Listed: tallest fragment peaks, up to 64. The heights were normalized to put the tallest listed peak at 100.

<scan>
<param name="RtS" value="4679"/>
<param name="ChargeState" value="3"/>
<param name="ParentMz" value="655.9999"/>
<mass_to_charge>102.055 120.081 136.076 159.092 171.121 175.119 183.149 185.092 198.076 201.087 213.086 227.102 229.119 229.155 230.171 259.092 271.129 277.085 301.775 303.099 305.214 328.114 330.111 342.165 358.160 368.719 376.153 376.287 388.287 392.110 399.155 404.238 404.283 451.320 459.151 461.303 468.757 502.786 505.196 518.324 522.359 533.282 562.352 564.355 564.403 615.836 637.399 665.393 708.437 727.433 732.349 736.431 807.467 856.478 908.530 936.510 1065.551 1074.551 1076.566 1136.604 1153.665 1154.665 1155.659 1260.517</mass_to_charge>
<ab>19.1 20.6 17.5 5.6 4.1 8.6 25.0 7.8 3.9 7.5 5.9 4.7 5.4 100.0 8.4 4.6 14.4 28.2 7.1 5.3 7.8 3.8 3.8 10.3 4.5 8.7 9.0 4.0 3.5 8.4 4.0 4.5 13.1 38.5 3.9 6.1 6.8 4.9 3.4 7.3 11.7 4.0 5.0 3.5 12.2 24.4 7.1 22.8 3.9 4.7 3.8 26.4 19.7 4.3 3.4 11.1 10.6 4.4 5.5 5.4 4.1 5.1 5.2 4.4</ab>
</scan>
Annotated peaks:
y2 +PI	229.16
b1 +[+304.2071]-V	404.28
b2 +G	461.30
b3 +G	518.32
b4 +F	665.39
b5 +A	736.43
b6 +A	807.47
b7 +E	936.51
b8 +E	1065.55
a1	376.29
a4	637.40
a5	708.44
int(M[+15.9949]ED)	392.11
Imm-E	102.06
Imm-F	120.08
whole tag	305.21
Candidate peptides: {"[+304.2071]-VGGFAAEEAM[+15.9949]EDPIPI": 0.99}
Mods: a TMTpro tag on the N-terminus and oxidation on M10
Elemental formula: C81[13C]7H137N17[15N]2O29S
Mass error: +2.7 ppm
Backbone bonds with an ion: 9 of 15
Measured neutral mass: 1964.978 Da
Order not shown by the fragments: A9-I14, P15-I16

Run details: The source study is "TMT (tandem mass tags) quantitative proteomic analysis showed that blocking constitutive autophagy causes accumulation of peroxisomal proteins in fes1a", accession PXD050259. The sample analysed here came from Arabidopsis thaliana. Experimental condition: material: seedlings; medium: MS solid medium. Digestion of the proteins employed trypsin. MS instrument: Q Exactive HF | fragmentation: HCD.